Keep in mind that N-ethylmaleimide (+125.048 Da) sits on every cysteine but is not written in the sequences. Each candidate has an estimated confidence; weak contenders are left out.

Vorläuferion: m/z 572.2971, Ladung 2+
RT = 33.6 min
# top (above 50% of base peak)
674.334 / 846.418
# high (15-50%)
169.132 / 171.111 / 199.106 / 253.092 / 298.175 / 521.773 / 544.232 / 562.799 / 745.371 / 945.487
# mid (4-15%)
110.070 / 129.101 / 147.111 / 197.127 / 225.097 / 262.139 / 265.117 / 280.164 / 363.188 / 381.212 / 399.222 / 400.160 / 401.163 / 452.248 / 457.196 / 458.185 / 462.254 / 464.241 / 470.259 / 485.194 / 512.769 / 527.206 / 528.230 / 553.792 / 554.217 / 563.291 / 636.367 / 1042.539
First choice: TPVTAPDVTDK
Estimated confidence: 99%
Not ruled out: none
Mods: none; Chemical formula: C49H82N12O19; Calculated monoisotopic mass: 1142.5819 Da; Precursor error: -2.0 ppm; Backbone bonds with an ion: 9 of 10; Neutral mass: 1142.580 Da; Peptide ends: one end was not made by the enzyme; Stretches of unproven order: P6-D7
Peak annotations: y1-18 = 129.10 | y1 = 147.11 | int PV-28 = 169.13 | a2 = 171.11 | int PV = 197.13 | b2 = 199.11 | y2 = 262.14 | b3-18 = 280.16 | b3 = 298.18 | y3 = 363.19 | b4-18 = 381.21 | b4 = 399.22 | b5-18 = 452.25 | y4 = 462.25 | y9-18^2+ = 464.24 | b5 = 470.26 | y10-18^2+ = 512.77 | y10^2+ = 521.77 | int PDVTD = 528.23 | precursor-18^2+ = 563.29 | y6 = 674.33 | y7 = 745.37 | y8 = 846.42 | y9 = 945.49 | y10 = 1042.54

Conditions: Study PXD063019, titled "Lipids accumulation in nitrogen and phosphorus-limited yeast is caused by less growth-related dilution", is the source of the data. Organisms in this study: Yarrowia lipolytica and Rhodotorula toruloides. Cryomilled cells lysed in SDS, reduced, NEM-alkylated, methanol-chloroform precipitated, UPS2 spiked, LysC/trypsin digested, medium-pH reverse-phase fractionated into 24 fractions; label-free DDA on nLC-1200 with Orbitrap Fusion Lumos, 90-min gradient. Experimental condition: strain: IFO0880; material: cells; method: label-free data-dependent acquisition, Orbitrap Fusion Lumos. Proteins were proteolysed with trypsin. These are HCD spectra.